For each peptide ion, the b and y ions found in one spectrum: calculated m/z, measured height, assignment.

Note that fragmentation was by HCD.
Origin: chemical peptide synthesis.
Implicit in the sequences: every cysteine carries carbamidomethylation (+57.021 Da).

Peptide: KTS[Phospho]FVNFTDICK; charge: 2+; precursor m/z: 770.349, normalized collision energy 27
307.1435,"100" (y2)
897.4135,"65" (y7)
420.2275,"63" (y3)
1143.5503,"59" (y9)
1120.4711,"47" (b9)
996.4819,"34" (y8)
147.1128,"33" (y1)
230.1499,"33" (b2)
783.3705,"32" (y6)
636.3021,"31" (y5)
1233.5552,"28" (b10)
643.2851,"26" (b5)
535.2545,"21" (y4)
757.3280,"16" (b6)
1310.5487,"16" (y10)
1393.5858,"15" (b11)
1411.5963,"14" (y11)
904.3964,"10" (b7)
1005.4442,"9" (b8)
397.1483,"8" (b3)
560.7392,"4" (b9++)

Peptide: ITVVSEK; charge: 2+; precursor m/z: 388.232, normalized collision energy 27
662.3719,"100" (y6)
561.3243,"89" (y5)
363.1874,"38" (y3)
462.2558,"36" (y4)
215.1390,"29" (b2)
147.1128,"8" (y1)
276.1554,"8" (y2)
281.1658,"1" (y5++)
314.2074,"1" (b3)
331.6896,"1" (y6++)

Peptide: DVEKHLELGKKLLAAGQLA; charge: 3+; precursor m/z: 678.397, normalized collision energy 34
916.0255,"100" (b17++)
203.1390,"72" (y2)
851.4258,"44" (b7)
787.9669,"32" (b14++)
215.1026,"30" (b2)
823.4854,"30" (b15++)
851.9962,"27" (b16++)
722.3832,"24" (b6)
752.4483,"24" (b13++)
426.2165,"22" (b7++)
964.5098,"19" (b8)
344.1452,"13" (b3)
609.2991,"13" (b5)
695.9062,"13" (b12++)
639.3643,"10" (b11++)
482.7585,"8" (b8++)
1149.6262,"8" (b10)
361.6952,"6" (b6++)
472.2402,"5" (b4)
575.3168,"5" (b10++)
643.3774,"5" (y7)
1021.5313,"5" (b9)
511.2693,"3" (b9++)

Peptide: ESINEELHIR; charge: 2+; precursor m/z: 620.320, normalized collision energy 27
910.4741,"100" (y7)
512.2827,"67" (y8++)
667.3886,"60" (y5)
425.2619,"57" (y3)
796.4312,"50" (y6)
538.3460,"43" (y4)
555.7988,"43" (y9++)
455.7407,"40" (y7++)
175.1190,"33" (y1)
288.2030,"33" (y2)
217.0819,"30" (b2)
1023.5582,"17" (y8)
330.1660,"7" (b3)
444.2089,"7" (b4)
573.2515,"7" (b5)
952.4371,"7" (b8)
1065.5211,"7" (b9)
398.7192,"3" (y6++)
702.2941,"3" (b6)

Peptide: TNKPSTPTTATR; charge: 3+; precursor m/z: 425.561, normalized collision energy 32
448.2514,"100" (y4)
549.2991,"91" (y5)
646.3519,"63" (y6)
347.2037,"34" (y3)
629.3253,"32" (b6)
323.6796,"31" (y6++)
175.1190,"26" (y1)
216.0979,"20" (b2)
276.1666,"13" (y2)
931.4843,"12" (y9)
344.1928,"7" (b3)
528.2776,"6" (b5)
441.2456,"5" (b4)
834.4316,"5" (y8)
530.2933,"4" (y10++)
466.2458,"2" (y9++)
747.3995,"2" (y7)
224.6293,"1" (y4++)
374.2034,"1" (y7++)

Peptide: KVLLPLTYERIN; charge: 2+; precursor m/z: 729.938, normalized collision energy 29
1005.5364,"100" (y8)
454.3388,"32" (b4)
1231.7045,"17" (y10)
1118.6205,"14" (y9)
341.2547,"10" (b3)
503.2718,"8" (y8++)
228.1707,"5" (b2)
795.3995,"5" (y6)
908.4836,"4" (y7)
1330.7729,"4" (y11)
694.3519,"3" (y5)
402.2459,"2" (y3)
559.8138,"2" (y9++)
607.3688,"2" (b10++)
663.9108,"2" (b11++)
531.2885,"1" (y4)